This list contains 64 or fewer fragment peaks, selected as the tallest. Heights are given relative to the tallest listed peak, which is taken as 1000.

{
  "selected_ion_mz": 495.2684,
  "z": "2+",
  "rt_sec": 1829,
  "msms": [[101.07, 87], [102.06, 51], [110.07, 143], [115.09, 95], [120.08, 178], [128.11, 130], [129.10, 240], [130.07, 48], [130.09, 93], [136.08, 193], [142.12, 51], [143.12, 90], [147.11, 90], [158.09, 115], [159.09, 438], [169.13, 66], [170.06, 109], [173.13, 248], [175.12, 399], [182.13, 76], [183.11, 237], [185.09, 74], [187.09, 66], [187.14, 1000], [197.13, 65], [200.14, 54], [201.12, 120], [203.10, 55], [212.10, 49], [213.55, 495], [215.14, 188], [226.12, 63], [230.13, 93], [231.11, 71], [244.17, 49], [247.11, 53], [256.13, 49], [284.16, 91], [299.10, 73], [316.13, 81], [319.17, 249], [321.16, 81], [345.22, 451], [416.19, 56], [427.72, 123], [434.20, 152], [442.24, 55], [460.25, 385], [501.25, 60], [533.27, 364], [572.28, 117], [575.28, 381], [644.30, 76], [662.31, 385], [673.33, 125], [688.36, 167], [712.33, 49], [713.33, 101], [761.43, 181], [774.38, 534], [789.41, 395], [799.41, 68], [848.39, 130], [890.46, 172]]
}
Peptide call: VTTLDN(+0.98)GLR 99%
Elemental formula: C41H72N12O16; Calculated monoisotopic mass: 988.5189 Da; Cleavages seen: 7 of 8; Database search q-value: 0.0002; From protein: Mitochondrial-processing peptidase subunit alpha (PMPCA, Q10713); Protein's organism: Homo sapiens; Order not fixed by the main ion series: G7-L8
Peaks accounted for: 158.09 (y(1)-NH3), 173.13 (a(2)), 175.12 (y(1)), 183.11 (b(2)-H2O), 201.12 (b(2)), 284.16 (b(3)-H2O), 345.22 (y(3)), 442.24 (y(4)-H2O), 460.25 (y(4)), 575.28 (y(5)), 688.36 (y(6)), 789.41 (y(7)), 890.46 (y(8))

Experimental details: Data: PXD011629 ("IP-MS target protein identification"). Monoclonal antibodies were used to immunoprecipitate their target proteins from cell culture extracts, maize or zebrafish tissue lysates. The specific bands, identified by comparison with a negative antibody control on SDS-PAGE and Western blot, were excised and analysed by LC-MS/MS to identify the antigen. The sample: material: SDS-PAGE gel band of immunoprecipitate; treatment: immunoprecipitation with monoclonal antibody; extract: antibody pull-down, in-gel digest. For digestion, trypsin was used. Fragmentation was done with HCD.